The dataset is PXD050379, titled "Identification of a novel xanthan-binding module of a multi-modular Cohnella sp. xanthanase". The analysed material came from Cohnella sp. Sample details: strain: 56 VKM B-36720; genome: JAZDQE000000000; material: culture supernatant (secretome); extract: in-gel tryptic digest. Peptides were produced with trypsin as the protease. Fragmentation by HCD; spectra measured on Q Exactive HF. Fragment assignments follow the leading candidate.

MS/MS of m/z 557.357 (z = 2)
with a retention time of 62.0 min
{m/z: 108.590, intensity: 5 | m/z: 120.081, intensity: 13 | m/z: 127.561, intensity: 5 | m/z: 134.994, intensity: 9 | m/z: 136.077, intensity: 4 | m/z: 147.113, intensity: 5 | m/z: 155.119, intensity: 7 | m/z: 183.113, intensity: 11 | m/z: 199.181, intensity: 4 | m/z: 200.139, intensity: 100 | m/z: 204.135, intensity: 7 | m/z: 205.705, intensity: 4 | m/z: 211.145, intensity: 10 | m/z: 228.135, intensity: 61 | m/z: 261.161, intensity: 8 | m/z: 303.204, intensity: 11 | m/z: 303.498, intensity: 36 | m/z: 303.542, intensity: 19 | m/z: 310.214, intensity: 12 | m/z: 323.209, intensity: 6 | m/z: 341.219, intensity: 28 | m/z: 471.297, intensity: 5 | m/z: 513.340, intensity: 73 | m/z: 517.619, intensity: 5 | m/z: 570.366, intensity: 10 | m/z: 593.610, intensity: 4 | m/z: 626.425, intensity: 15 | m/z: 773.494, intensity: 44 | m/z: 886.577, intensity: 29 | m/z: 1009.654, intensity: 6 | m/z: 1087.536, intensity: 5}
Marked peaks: y1 +K (147.11) | y2 +G (204.14) | y3 +V (303.20) | y5 +PL (513.34) | y6 +I (626.43) | y7 +F (773.49) | y8 +I (886.58) | b2 +NL (228.14) | b3 +I (341.22) | b3-18 (323.21) | a2 (200.14) | int(IP) (211.15) | int(IF) (261.16) | int(PLV) (310.21) | int(IFIP) (471.30) | immonium F (120.08)
Candidate sequences: {"NLIFIPLVGK": "99%"}
Modifications: none | Elemental formula: C55H92N12O12 | Calculated mass: 1112.6958 Da | Intensity explained: 76% | Backbone bonds with an ion: 7 of 9 | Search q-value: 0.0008 | From protein: Small ribosomal subunit protein uS5 (rpsE, A0ABT6TC60) | Position in protein: 69-78